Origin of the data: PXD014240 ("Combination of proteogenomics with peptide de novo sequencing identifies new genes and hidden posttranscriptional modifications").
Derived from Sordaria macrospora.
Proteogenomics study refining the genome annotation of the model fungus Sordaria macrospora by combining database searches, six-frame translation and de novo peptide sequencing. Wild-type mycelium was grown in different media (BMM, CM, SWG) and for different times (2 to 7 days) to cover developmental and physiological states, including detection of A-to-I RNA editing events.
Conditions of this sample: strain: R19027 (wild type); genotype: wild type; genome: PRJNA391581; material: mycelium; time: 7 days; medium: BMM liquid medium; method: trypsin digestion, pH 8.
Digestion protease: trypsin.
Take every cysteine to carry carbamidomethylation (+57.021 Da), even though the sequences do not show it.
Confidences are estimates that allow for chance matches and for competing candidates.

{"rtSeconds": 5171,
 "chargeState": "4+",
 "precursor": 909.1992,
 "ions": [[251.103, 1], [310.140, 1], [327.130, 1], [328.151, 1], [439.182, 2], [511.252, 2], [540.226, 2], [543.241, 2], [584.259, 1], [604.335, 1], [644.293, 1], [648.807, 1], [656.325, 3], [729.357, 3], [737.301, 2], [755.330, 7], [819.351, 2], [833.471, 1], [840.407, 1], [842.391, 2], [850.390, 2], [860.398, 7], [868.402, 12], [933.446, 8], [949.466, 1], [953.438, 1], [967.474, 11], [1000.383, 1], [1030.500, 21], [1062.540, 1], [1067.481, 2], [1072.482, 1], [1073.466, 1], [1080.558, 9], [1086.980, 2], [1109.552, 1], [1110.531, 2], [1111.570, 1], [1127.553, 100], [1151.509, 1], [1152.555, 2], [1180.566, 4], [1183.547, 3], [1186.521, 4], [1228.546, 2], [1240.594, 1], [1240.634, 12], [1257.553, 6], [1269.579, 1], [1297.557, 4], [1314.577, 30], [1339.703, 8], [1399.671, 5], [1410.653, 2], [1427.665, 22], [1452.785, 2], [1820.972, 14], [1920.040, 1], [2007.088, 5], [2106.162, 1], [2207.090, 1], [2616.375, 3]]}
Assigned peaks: 251.103: internal YS | 310.140: internal PDP | 327.130: internal PDN | 328.151: internal PET | 439.182: internal PDPE | 540.226: internal PDPET | 543.241: internal PETSQ | 656.325: internal PETSQI | 729.357: b6 | 842.391: b7-18 | 860.398: b7 | 933.446: y8 | 1030.500: y9 | 1072.482: b9 | 1109.552: y10-18 | 1110.531: y10-17 | 1127.553: y10 | 1186.521: b10 | 1240.634: y11 | 1257.553: b11 | 1297.557: b12-17 | 1314.577: b12 | 1339.703: y12 | 1399.671: a13 | 1427.665: b13 | 1452.785: y13 | 2207.090: y20
Leading candidate: LYSLHDMPDNAGIPDPETSQIVLPPPMNLSSER (prob. 90%)
PTMs: none
Elemental formula: C158H249N41O53S2
Calculated mass: 3632.7491 Da
Intensity explained: 70%
Bond coverage: 13 of 32
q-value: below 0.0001
Source protein: Protein transport protein SEC24 (SMACR_03493, A0A8S8ZGI0)
Protein positions: 788-820
Species: Sordaria macrospora
Precursor neutral mass: 3632.768 Da